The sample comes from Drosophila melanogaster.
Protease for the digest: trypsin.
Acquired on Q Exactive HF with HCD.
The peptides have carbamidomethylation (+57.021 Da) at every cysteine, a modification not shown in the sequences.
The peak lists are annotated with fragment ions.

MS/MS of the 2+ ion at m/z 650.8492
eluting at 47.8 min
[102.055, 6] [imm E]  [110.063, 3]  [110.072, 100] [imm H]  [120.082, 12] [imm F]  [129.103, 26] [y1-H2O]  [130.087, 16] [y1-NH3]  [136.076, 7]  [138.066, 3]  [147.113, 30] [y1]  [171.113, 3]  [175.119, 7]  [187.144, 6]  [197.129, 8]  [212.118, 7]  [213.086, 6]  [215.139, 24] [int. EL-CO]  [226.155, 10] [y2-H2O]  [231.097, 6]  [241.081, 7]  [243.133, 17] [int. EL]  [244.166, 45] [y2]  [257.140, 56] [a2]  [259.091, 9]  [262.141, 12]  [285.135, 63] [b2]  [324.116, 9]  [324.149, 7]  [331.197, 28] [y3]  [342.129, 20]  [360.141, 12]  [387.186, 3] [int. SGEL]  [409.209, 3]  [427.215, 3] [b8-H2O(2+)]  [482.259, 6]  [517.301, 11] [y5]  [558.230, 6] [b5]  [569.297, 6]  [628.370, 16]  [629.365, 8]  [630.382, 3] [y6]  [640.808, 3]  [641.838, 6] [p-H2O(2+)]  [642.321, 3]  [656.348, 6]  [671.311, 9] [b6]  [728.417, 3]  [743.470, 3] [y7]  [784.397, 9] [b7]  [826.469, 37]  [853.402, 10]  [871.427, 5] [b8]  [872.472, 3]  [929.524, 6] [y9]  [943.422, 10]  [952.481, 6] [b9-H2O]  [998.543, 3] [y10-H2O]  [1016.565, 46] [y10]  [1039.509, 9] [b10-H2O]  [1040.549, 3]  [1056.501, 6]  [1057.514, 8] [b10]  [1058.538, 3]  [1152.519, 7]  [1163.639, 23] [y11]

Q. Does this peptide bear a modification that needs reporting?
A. None.

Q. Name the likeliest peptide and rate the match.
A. HFSGELLSVSPK - firm

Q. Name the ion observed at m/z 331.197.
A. That peak, m/z 331.197, is y3: the last 3 residues (SPK), charge 1+.

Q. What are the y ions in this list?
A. y1, y2, y3, y5, y6, y7, y9, y10 and y11.

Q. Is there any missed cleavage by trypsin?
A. It has none.

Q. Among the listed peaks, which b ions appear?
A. b2, b5, b6, b7, b8 and b10.